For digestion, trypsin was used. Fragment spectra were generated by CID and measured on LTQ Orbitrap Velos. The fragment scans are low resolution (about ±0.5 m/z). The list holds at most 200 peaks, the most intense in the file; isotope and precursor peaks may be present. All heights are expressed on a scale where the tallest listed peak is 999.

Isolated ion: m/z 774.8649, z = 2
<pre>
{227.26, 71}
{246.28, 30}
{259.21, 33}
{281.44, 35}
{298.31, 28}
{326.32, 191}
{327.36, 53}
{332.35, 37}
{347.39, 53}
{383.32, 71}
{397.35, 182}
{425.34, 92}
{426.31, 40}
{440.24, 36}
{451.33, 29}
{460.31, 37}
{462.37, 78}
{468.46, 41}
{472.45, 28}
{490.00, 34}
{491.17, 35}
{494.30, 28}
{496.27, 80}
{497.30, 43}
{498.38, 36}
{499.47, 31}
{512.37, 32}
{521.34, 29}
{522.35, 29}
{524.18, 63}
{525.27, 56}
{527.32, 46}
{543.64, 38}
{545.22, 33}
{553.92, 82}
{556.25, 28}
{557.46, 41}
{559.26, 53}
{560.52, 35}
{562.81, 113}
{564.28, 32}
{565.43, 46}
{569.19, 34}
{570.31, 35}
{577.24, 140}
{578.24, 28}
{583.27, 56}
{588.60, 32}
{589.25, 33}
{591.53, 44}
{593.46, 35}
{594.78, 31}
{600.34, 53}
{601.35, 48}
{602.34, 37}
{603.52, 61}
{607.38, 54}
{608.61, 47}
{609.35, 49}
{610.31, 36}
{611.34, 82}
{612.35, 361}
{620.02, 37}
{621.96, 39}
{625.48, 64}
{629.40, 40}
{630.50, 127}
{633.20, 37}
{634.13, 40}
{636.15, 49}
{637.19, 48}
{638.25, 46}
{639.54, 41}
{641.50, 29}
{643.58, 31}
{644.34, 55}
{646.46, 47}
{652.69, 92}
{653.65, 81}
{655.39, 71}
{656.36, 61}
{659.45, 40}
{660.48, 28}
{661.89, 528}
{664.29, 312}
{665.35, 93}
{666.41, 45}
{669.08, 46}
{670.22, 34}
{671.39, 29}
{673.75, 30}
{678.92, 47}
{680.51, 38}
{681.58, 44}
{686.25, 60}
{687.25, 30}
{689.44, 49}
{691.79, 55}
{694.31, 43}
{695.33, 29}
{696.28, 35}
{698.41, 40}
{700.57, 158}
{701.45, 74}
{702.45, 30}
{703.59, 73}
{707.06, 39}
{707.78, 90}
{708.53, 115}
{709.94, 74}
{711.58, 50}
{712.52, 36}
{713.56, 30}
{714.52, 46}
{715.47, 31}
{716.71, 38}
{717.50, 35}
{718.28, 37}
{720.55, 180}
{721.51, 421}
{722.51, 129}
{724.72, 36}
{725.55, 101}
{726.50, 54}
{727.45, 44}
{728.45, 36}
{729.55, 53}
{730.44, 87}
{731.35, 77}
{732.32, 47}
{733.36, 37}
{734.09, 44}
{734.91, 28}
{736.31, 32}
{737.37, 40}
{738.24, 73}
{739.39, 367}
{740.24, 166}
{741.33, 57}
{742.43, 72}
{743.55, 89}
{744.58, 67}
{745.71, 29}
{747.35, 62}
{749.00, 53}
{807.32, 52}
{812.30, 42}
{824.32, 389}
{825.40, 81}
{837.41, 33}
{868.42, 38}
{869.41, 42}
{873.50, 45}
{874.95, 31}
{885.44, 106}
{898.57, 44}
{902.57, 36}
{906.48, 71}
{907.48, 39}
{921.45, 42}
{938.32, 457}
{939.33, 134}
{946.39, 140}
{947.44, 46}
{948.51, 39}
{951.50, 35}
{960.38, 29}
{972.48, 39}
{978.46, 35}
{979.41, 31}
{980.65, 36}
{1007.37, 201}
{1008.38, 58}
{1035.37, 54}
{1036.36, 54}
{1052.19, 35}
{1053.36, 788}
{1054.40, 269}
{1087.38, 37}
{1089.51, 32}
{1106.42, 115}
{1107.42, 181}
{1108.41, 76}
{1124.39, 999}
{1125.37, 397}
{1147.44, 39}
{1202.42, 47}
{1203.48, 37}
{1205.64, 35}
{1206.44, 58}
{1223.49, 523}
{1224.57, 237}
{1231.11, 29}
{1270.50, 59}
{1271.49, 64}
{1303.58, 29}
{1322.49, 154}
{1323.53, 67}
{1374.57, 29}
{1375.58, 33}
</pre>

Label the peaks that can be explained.
227.26 b2, 326.32 b3, 397.35 a4, 425.34 b4, 496.27 b5, 553.92 y10-H2O 2+, 559.26 y5-H2O, 562.81 y10 2+, 577.24 y5, 578.24 y5 isotope, 611.34 b6, 612.35 y11 2+, 661.89 y12 2+, 664.29 y6, 665.35 y6 isotope, 824.32 y7, 825.40 y7 isotope, 868.42 b8-NH3, 885.44 b8, 938.32 y8, 939.33 y8 isotope, 972.48 b9, 1035.37 y9-H2O, 1053.36 y9, 1054.40 y9 isotope, 1106.42 y10-H2O, 1107.42 y10-NH3, 1108.41 y10-NH3 isotope, 1124.39 y10, 1125.37 y10 isotope, 1223.49 y11, 1224.57 y11 isotope, 1303.58 b12, 1322.49 y12, 1323.53 y12 isotope, 1374.57 b13

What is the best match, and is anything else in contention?
1. LLVVADNC(+57.02)SDDTAR, 0.99

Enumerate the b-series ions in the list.
b2, b3, b4, b5, b6, b8, b9, b12 and b13.